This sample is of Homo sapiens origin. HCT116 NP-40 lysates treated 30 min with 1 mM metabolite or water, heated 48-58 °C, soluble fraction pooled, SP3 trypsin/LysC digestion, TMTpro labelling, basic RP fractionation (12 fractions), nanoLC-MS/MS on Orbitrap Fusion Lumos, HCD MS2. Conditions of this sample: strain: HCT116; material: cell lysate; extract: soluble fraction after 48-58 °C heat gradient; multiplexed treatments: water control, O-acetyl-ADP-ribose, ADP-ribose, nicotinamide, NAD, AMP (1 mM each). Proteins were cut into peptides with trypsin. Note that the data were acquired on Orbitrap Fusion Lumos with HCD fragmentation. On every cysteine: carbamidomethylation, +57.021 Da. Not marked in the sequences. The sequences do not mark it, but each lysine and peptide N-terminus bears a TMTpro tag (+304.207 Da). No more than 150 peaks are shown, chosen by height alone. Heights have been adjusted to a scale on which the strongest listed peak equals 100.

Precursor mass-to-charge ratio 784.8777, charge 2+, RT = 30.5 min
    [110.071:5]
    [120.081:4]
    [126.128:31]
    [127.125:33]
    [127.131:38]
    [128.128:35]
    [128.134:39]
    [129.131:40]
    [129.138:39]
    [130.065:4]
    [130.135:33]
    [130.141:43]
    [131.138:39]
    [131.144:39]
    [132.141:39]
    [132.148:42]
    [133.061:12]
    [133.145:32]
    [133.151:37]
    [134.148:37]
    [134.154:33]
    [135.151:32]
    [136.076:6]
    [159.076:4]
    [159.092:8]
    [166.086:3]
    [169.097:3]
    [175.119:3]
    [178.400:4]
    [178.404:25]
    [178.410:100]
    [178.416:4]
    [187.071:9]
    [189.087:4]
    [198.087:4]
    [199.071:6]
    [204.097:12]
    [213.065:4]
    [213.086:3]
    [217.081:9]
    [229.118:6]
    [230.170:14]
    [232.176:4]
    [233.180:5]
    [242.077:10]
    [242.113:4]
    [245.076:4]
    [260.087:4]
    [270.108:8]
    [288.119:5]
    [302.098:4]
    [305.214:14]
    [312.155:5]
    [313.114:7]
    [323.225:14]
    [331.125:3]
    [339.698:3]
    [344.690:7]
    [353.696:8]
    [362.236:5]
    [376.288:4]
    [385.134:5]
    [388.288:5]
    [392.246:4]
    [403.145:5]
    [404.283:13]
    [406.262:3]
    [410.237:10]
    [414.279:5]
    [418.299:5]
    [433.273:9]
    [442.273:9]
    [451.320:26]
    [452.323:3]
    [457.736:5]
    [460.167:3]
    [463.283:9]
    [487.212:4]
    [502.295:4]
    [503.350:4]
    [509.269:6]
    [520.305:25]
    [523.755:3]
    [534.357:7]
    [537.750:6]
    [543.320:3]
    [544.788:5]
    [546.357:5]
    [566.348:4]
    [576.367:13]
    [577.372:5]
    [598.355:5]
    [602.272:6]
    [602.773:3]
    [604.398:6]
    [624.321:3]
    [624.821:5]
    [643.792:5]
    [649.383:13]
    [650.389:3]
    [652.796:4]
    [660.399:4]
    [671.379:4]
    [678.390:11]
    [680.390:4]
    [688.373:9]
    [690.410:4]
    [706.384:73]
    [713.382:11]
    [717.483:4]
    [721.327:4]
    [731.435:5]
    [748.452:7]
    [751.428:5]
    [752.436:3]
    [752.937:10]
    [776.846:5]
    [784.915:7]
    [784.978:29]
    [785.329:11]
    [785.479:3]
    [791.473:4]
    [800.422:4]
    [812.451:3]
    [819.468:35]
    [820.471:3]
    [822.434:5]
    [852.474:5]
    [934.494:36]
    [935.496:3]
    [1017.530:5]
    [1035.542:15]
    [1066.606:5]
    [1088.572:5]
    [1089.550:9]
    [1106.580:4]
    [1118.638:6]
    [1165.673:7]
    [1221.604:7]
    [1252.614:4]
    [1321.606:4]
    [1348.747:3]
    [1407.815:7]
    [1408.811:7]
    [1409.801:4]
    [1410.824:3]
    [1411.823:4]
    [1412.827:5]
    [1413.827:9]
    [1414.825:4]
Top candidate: GASWIDTADGSAN - high, 99%
Modified residues: only the fixed ones; Calculated monoisotopic mass: 1567.7439 Da; Share of listed intensity explained: 57%; Organism: Homo sapiens; Observed mass: 1567.741 Da; Cleavage: one end was not made by the enzyme; Order not fixed by the main ion series: G10-S11, A12-N13
Annotated peaks: 126.128 tag reporter, 127.125 tag reporter, 127.131 tag reporter, 128.128 tag reporter, 128.134 tag reporter, 129.131 tag reporter, 129.138 tag reporter, 130.135 tag reporter, 130.141 tag reporter, 131.138 tag reporter, 131.144 tag reporter, 132.141 tag reporter, 132.148 tag reporter, 133.145 tag reporter, 133.151 tag reporter, 134.148 tag reporter, 134.154 tag reporter, 135.151 tag reporter, 159.092 imm(W), 187.071 y2-NH3, 204.097 y2, 242.077 internal DGS-H2O, 260.087 internal DGS, 270.108 internal DTA-H2O, 288.119 internal DTA, 305.214 tag ion, 331.125 y4-NH3, 362.236 b1, 403.145 internal DTAD, 433.273 b2, 502.295 b3-H2O, 520.305 b3, 678.390 a4, 688.373 b4-H2O, 706.384 b4, 791.473 a5, 819.468 b5, 820.471 b5+i, 934.494 b6, 935.496 b6+i, 1017.530 b7-H2O, 1035.542 b7, 1088.572 b8-H2O, 1106.580 b8, 1221.604 b9